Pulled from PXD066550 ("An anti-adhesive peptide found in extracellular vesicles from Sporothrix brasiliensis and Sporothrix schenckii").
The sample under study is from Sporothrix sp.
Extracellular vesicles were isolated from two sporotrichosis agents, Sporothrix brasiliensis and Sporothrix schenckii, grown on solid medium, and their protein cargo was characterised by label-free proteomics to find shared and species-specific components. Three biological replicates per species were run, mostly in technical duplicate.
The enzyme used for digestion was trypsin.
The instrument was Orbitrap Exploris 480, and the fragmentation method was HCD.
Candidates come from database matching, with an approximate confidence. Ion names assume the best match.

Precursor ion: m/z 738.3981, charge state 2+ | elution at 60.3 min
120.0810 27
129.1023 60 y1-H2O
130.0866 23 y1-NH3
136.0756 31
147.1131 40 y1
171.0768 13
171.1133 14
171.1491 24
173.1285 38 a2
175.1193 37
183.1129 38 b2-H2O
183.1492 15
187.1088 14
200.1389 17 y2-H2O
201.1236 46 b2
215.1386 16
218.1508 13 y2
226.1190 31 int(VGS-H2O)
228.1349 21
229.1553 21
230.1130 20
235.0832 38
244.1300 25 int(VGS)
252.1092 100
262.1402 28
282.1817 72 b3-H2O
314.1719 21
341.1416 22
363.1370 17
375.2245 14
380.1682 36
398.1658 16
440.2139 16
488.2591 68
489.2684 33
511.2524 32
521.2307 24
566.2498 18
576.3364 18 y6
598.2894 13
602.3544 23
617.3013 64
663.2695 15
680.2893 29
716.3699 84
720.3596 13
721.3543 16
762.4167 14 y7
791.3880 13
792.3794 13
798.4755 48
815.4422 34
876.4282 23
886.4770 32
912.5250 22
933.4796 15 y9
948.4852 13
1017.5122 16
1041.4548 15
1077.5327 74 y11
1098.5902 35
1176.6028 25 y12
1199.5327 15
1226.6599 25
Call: VTVVGSGNWGSTIAK (99%)
Mods: none; Calculated mass: 1474.7780 Da; Neutral mass: 1474.782 Da; Order not fixed by the main ion series: V1-T2, G5-S6, G7-N8, G10-I13